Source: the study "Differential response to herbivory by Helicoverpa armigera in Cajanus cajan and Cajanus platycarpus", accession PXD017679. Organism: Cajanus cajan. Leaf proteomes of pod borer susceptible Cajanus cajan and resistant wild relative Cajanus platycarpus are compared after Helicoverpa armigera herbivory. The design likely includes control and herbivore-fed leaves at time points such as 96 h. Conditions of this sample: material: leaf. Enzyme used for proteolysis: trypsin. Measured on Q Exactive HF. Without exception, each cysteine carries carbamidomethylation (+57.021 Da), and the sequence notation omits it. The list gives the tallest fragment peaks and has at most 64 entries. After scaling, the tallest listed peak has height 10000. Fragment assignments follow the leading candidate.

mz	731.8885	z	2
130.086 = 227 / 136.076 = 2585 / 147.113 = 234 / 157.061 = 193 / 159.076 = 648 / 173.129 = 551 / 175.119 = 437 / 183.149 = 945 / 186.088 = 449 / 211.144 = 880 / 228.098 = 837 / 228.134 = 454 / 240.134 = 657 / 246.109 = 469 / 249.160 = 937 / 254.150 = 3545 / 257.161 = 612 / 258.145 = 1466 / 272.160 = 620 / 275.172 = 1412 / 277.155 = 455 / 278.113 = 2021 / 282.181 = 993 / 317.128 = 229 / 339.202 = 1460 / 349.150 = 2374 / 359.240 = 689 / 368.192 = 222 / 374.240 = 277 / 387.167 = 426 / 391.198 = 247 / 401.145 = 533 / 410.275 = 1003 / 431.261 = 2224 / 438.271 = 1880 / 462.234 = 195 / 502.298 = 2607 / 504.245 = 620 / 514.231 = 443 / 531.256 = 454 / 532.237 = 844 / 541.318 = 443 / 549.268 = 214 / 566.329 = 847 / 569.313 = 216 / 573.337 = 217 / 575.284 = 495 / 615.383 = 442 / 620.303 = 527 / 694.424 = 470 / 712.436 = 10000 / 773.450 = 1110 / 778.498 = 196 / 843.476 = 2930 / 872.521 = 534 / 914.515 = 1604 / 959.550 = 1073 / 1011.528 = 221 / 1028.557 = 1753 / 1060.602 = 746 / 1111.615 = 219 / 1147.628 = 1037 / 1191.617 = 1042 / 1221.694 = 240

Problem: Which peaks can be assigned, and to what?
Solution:
147.113 y1 +K
275.172 y2 +Q
374.240 y3 +V
431.261 y4 +G
502.298 y5 +A
615.383 y6 +L
712.436 y7 +P
843.476 y8 +M
914.515 y9 +A
1028.557 y10 +N
1191.617 y11 +Y
159.076 b2 +AS
272.160 b3 +I
549.268 b5 +YN
620.303 b6 +A
130.086 y1-NH3
257.161 y2-H2O
258.145 y2-NH3
1011.528 y10-NH3
254.150 b3-H2O
531.256 b5-H2O
532.237 b5-NH3
183.149 int PL-CO
186.088 int NA
211.144 int PL
228.134 int VQ
249.160 int IY-CO
277.155 int IY
278.113 int YN
282.181 int PLA
317.128 int NAM
339.202 int PLAG
349.150 int YNA
391.198 int IYN
438.271 int PLAGV
462.234 int IYNA
566.329 int PLAGVQ
136.076 imm(Y)

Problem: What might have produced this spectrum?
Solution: ASIYNAMPLAGVQK (secure, 99%)

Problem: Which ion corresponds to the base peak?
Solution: What appears at m/z 712.436 is y7, namely the last 7 residues (PLAGVQK), charge 1+.